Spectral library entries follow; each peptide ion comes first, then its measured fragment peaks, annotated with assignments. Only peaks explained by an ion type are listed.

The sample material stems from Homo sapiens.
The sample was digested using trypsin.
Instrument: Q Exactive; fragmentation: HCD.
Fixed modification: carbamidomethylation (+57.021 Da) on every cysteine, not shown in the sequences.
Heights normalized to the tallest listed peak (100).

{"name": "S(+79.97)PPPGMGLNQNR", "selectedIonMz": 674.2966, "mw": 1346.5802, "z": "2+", "mz": [155.081,167.081,175.119,264.134,289.161,362.112,383.174,417.222,418.210,493.745,531.263,542.272,549.252,590.798,625.307,644.343,701.367,832.410,889.431,969.451,986.483,1066.518,1083.536], "intensity": [2,15,4,100,1,3,1,1,1,13,3,31,2,5,4,1,10,3,7,5,90,3,22], "ion": ["internal PG","b2-98","y1","b3-98","y2","b3","internal PPGM","y3","b5-98","y9(2+)","y4","y10(2+)","b6-98","y11(2+)","precursor-98(2+)","y5","y6","y7","y8","y9-17","y9","y10-17","y10"]}
P(correct): 99%